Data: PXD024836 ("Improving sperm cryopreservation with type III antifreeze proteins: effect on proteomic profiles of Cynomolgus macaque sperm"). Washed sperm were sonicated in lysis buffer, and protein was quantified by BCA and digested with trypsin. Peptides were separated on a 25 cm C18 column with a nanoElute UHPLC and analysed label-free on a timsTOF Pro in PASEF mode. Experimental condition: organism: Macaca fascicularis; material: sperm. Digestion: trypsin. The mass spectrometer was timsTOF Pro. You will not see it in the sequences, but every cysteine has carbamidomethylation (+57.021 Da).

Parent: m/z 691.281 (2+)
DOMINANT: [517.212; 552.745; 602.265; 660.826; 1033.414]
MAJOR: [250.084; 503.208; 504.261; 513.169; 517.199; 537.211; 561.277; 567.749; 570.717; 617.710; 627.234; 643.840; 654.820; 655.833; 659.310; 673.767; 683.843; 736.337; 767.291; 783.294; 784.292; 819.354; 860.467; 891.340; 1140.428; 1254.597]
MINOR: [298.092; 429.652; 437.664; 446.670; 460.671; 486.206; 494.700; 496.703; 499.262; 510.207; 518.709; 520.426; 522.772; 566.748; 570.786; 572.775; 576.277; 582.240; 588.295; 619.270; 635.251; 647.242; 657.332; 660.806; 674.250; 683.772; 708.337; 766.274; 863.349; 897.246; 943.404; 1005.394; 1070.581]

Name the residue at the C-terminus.
C, cysteine.

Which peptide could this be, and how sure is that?
LQENNHCHVAC, probability 98%

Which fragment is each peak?
602.265: b10^2
1033.414: b8
517.212: b8^2
570.717: y9^2
250.084: y2
1140.428: y9
736.337: b6
783.294: y6
486.206: y4
708.337: a6
566.748: b9^2
582.240: b5-NH3

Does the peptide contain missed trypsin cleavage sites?
None.

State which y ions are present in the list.
y2, y4, y6 and y9.

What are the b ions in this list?
b6, b8, b9 and b10.

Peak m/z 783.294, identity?
The peak at m/z 783.294 is y6: the last 6 residues (HCHVAC), charge 1+.